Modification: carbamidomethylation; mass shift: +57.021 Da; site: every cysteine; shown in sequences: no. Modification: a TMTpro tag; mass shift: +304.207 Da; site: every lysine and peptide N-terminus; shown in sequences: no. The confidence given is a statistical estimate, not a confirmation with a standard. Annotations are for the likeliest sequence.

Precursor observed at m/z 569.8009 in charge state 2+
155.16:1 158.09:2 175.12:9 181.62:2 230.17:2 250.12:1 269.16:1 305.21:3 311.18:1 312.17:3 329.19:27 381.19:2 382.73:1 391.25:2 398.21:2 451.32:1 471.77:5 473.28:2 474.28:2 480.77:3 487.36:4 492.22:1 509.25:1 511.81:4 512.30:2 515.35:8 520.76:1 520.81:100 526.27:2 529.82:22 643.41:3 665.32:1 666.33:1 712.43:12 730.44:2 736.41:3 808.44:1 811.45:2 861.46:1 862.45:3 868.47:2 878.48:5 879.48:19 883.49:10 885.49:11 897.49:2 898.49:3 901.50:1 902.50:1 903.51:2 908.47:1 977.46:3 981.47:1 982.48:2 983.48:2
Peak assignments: 175.12 = y1 +R, 329.19 = y3 +PG, 515.35 = b2 +PI, 643.41 = b3 +Q, 158.09 = y1-NH3, 311.18 = y3-H2O, 312.17 = y3-NH3, 398.21 = y4-H3PO4, 526.27 = y5-H3PO4, 712.43 = b4-H3PO4, 487.36 = a2, 520.81 = precursor-H3PO4^2+, 305.21 = tag ion
ID: PIQS(+79.97)PGR
Conf.: highly likely
PTMs: phosphorylation on S4
Calculated monoisotopic mass: 1137.5868 Da
Explained intensity: 56%
From protein: Adenomatous polyposis coli protein (APC, P25054)
Protein's organism: Homo sapiens
Order not fixed by the main ion series: P1-I2, P5-G6

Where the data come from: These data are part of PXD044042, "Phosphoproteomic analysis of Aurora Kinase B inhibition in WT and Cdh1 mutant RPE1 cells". Taxonomy: Homo sapiens. Recorded for this sample: strain: RPE1; material: cells; tmt mix: wild type and Cdh1 mutant, barasertib and untreated. Digestion: trypsin. Spectra from Orbitrap Eclipse, fragmentation method HCD.